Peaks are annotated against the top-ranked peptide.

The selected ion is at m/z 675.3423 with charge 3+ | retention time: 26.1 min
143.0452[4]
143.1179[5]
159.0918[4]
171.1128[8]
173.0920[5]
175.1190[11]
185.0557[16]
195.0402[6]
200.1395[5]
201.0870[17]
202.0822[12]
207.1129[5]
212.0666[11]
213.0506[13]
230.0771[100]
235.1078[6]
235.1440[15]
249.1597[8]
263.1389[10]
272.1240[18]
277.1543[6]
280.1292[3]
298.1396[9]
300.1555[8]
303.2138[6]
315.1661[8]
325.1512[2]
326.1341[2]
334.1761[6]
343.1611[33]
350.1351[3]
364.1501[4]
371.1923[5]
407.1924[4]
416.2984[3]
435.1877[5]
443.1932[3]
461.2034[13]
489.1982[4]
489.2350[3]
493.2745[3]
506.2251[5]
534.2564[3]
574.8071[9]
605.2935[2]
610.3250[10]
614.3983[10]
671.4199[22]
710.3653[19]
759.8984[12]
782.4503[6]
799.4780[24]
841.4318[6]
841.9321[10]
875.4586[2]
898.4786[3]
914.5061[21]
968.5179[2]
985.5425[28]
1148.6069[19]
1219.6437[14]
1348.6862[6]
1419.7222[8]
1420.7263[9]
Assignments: 175.1190: y1 +R | 303.2138: y2 +K | 416.2984: y3 +L | 614.3983: y5 +PT | 671.4199: y6 +G | 799.4780: y7 +Q | 914.5061: y8 +D | 985.5425: y9 +A | 493.2745: y9²⁺ | 1148.6069: y10 +Y | 574.8071: y10²⁺ | 1219.6437: y11 +A | 610.3250: y11²⁺ | 1348.6862: y12 +E | 1419.7222: y13 +A | 710.3653: y13²⁺ | 759.8984: y14²⁺ +V | 841.4318: y15²⁺ +Y | 230.0771: b2 +DN | 343.1611: b3 +L | 506.2251: b4 +Y | 605.2935: b5 +V | 200.1395: y3-NH3²⁺ | 782.4503: y7-NH3 | 968.5179: y9-NH3 | 212.0666: b2-H2O | 213.0506: b2-NH3 | 325.1512: b3-H2O | 326.1341: b3-NH3 | 489.1982: b4-NH3 | 202.0822: a2 | 315.1661: a3 | 143.1179: VA-CO internal | 171.1128: VA internal | 173.0920: AE-CO internal | 201.0870: AE internal | 207.1129: AY-CO internal | 235.1078: AY internal | 235.1440: YV-CO internal | 249.1597: LY-CO internal | 263.1389: YV internal | 272.1240: AEA internal | 277.1543: LY internal | 300.1555: VAE internal | 334.1761: YVA internal | 350.1351: YAD internal | 364.1501: EAY internal | 371.1923: VAEA internal | 435.1877: AEAY internal | 841.9321: y15²⁺ isotope | 1420.7263: y13 isotope
Rank 1: DNLYVAEAYADQGPTLKR - 0.99
Chemical formula: C89H138N24O30
Error: +2.0 ppm
Matched intensity: 89%
Bond coverage: 15 of 17
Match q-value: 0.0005
Protein's organism: Acetivibrio thermocellus
Measured neutral mass: 2023.005 Da

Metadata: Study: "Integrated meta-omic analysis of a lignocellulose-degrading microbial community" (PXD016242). The protein sample was treated with trypsin for digestion. Measured on Q Exactive (HCD).